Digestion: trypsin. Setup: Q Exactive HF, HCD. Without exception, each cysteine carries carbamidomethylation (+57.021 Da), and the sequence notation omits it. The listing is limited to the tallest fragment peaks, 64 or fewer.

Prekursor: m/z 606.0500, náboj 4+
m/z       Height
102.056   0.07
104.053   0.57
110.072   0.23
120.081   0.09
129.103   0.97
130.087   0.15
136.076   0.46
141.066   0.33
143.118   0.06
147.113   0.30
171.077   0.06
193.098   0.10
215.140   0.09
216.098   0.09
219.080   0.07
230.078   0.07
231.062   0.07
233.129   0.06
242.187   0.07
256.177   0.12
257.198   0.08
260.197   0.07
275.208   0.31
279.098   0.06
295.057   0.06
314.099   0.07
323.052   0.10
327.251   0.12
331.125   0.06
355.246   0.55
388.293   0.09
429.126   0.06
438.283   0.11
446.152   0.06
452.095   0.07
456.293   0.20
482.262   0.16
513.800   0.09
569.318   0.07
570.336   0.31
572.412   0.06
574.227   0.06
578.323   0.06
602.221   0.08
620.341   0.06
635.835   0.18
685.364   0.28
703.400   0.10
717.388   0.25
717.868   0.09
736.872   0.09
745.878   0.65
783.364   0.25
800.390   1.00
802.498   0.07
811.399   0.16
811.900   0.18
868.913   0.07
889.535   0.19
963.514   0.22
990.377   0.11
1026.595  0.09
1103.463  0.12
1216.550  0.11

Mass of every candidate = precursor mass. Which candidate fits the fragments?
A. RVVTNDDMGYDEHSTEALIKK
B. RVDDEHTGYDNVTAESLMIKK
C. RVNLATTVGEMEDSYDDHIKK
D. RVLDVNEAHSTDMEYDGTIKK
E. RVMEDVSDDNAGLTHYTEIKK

Option A, RVVTNDDMGYDEHSTEALIKK.

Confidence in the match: 99%
Explained peaks:
immonium E 102.056
immonium M 104.053
immonium H 110.072
y1-H2O 129.103
y1-NH3 130.087
immonium Y 136.076
y1 147.113
internal TN 216.098
internal ND 230.078
internal DD 231.062
internal IK 242.187
b2 256.177
y2-H2O 257.198
y2 275.208
internal YD 279.098
a3 327.251
internal TND 331.125
b3 355.246
y3 388.293
b4-H2O 438.283
internal TNDD 446.152
b4 456.293
y9++ 513.800
y10-H2O++ 569.318
b5 570.336
y5 572.412
y10++ 578.323
y11++ 635.835
b6 685.364
y13-H2O++ 736.872
y13++ 745.878
b7-NH3 783.364
b7 800.390
y7 802.498
y14++ 811.399
y14++ isotope 811.900
y15++ 868.913
y8 889.535
y9 1026.595